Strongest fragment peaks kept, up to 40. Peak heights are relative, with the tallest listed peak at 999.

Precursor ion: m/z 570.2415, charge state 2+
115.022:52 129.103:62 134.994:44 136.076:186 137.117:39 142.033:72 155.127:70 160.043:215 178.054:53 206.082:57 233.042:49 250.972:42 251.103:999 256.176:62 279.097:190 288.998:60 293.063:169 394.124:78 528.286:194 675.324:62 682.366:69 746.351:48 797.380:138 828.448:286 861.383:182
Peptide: DYDAM[Oxidation]GSQTK[Label:13C(6)15N(2)] (prob. 0.99)
PTMs: oxidation on M5 and a heavy SILAC label on K10
Formula: C39[13C]6H70N10[15N]2O20S
Precursor error: -0.7 ppm
Residues whose order the peaks leave open: D1-Y2, G6-Q8
Matched peaks:
imm. Y	136.076
y1-H2O	137.117
y1	155.127
a2	251.103
y2	256.176
b2	279.097
b3	394.124
y5	528.286
y6	675.324
y7-CH4SO	682.366
y7	746.351
y8	861.383

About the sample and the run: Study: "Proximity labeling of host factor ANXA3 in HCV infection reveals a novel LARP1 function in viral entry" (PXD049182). Sample conditions: organism: Homo sapiens; hepatitis C virus; strain: Huh7.5; material: cell lysate streptavidin pull-down; extract: biotinylated proteins, streptavidin enrichment, in-gel trypsin digest. The enzyme used for digestion was trypsin. How were the spectra acquired? On Q Exactive, using HCD.